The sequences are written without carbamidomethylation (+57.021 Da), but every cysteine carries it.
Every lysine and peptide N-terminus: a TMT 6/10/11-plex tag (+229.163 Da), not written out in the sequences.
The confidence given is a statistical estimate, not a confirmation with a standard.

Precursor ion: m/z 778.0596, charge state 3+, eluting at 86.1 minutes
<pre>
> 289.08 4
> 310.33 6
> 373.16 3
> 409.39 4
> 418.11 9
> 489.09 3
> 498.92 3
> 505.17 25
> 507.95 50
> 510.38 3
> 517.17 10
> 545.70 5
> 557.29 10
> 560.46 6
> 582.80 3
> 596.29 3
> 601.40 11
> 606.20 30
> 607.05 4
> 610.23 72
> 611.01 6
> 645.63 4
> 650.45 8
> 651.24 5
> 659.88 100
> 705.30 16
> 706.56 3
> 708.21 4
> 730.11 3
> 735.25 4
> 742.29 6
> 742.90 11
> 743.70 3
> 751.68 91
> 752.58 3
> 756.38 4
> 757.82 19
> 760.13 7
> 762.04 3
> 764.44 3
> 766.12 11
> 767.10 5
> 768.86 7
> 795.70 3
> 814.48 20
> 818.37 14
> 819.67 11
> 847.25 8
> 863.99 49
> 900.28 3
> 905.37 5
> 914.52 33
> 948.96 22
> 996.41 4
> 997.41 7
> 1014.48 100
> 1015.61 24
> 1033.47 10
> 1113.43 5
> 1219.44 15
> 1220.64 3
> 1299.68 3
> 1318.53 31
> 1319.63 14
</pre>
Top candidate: QMAGTEGEGEVPVLVTSENR
Confidence: 0.99
Competing matches: none
Formula: C94[13C]4H163N26[15N]O36S
Theoretical neutral mass: 2331.1579 Da
Mass error: -0.4 ppm
Explained intensity: 76%
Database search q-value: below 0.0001
Source protein: Ankyrin-2 (Ank2, Q8C8R3)
Residues: 2598-2617
Observed mass: 2331.157 Da
Fragment ions: 289.08 y2, 418.11 y3, 505.17 y4, 606.20 y5, 705.30 y6, 818.37 y7, 1014.48 y9, 507.95 y9++, 1113.43 y10, 557.29 y10++, 1299.68 y12, 650.45 y12++, 489.09 b2, 847.25 b6, 1033.47 b8, 517.17 b8++, 1219.44 b10, 610.23 b10++, 1318.53 b11, 659.88 b11++, 708.21 b12++, 757.82 b13++, 814.48 b14++, 863.99 b15++, 914.52 b16++, 996.41 y9-H2O, 601.40 b10-H2O++, 905.37 b16-H2O++, 948.96 b17-H2O++, 607.05 y5 isotope, 1015.61 y9 isotope, 1220.64 b10 isotope, 1319.63 b11 isotope

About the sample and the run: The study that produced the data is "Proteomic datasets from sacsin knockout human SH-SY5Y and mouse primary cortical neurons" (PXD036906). Sample origin: Mus musculus. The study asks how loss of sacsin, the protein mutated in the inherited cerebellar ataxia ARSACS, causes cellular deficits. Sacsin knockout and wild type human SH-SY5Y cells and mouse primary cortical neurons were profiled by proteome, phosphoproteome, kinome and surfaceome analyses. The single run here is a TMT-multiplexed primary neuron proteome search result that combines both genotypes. Proteolytic enzyme: trypsin. MS/MS fragmentation: CID. The fragment scans are low resolution (about ±0.5 m/z).